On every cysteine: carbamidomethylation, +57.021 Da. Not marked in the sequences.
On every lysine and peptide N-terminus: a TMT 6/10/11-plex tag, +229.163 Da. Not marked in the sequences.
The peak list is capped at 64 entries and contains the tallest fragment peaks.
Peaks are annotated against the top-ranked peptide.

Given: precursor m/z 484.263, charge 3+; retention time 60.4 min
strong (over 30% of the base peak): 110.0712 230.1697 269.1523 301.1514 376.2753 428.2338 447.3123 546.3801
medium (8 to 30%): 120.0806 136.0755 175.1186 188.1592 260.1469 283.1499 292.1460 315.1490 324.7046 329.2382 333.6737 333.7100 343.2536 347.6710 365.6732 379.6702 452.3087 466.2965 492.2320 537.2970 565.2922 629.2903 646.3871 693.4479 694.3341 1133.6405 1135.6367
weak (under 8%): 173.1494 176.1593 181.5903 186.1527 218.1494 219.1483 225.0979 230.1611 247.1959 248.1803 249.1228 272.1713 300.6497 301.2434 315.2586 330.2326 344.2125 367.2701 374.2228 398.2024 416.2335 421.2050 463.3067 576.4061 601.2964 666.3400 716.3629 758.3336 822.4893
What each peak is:
376.2753,y1
447.3123,y2
546.3801,y3
693.4479,y4
822.4893,y5
492.2320,b2
629.2903,b3
315.1490,b3++
758.3336,b4
379.6702,b4++
428.2338,b2-CH4SO
565.2922,b3-CH4SO
694.3341,b4-CH4SO
601.2964,a3
110.0712,imm H
120.0806,imm F
230.1697,cleaved tag
Proposed peptide: M[+15.9949]DHEFVAK
Posterior probability: 0.99
Formula: C59[13C]8H105N13[15N]2O18S
Calculated mass: 1449.7692 Da
Matched intensity: 49%
Backbone bonds with an ion: 6 of 7
Species: Sus scrofa

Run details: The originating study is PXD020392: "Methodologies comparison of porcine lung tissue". The specimen is from Sus scrofa domesticus. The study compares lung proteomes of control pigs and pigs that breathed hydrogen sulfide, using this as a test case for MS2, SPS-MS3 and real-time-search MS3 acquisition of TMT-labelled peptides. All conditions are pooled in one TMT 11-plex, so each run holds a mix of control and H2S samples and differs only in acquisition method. The sample: material: lung tissue; tmt mix: control and hydrogen sulfide inhalation lung samples; fraction: fraction 4. Digestion: trypsin. Mass spectrometer Orbitrap Fusion Lumos, fragmentation HCD.